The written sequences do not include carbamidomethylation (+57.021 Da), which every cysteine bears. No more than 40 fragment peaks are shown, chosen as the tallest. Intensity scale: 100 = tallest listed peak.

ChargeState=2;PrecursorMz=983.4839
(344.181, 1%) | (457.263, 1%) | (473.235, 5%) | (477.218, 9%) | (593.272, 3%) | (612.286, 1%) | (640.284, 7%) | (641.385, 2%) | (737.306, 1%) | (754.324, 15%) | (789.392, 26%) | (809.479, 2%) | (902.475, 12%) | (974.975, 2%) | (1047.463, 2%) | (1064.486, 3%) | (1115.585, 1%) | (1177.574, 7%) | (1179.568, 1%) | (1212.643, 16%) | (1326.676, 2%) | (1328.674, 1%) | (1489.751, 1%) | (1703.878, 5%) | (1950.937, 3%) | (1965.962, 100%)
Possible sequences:
1) MMK(hib)YNPNVLPVQCTGK (0.90)
Monoisotopic mass: 1964.9522 Da
Mass error: +0.5 ppm
Share of listed intensity explained: 93%
Bond coverage: 8 of 15
Organism: Mus musculus
Specificity: one end was not made by the enzyme
Order not shown by the fragments: N7-V8, P10-V11, Q12-K16
Peak identities: y(5)+ at 593.272, y(7)+ at 789.392, y(8)+ at 902.475, y(10)+ at 1115.585, y(11)+ at 1212.643, y(12)+ at 1326.676, y(13)+ at 1489.751, y(14)+ at 1703.878, b(3)+ at 477.218, b(4)+ at 640.284, b(5)+ at 754.324, b(8)+ at 1064.486, b(9)+ at 1177.574, b(5)-NH3+ at 737.306, b(8)-NH3+ at 1047.463, a(4)+ at 612.286, precursor-NH3++ at 974.975, precursor+ at 1965.962

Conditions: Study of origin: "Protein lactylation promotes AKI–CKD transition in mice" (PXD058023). Taxon: Mus musculus. Sample conditions: material: kidney. The peptides come from proteins digested with trypsin. Instrument = timsTOF Pro. Where isotope peaks gave a fragment's charge, it was converted to its singly charged m/z.